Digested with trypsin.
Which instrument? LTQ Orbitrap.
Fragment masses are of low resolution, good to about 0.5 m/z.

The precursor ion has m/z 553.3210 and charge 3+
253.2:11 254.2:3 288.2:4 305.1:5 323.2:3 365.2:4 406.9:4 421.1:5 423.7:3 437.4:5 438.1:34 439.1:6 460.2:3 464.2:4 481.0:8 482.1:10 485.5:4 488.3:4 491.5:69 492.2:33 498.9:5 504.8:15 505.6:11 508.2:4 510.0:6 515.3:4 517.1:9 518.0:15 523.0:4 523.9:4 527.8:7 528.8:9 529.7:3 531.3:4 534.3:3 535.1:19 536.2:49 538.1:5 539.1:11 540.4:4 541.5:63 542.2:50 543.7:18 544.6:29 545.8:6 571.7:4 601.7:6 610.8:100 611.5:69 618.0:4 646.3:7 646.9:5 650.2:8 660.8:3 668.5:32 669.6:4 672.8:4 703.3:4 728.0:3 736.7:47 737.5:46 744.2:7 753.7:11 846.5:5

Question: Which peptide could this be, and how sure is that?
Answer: GQHDPDR(+6)PIGVLLTK(+6) [confident]

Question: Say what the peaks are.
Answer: 323.2: b3, 423.7: y8(2+), 438.1: b4, 439.1: b4 13C, 491.5: y13(3+), 504.8: y9(2+), 517.1: b5-18, 518.0: b5-17, 535.1: b5, 610.8: y11(2+), 646.3: b12(2+), 650.2: b6, 668.5: y12(2+), 736.7: y13(2+), 753.7: b14(2+), 846.5: y8

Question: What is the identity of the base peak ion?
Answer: The identity of the m/z 610.8 peak is y11(2+): the last 11 residues (PDRPIGVLLTK), charge 2+.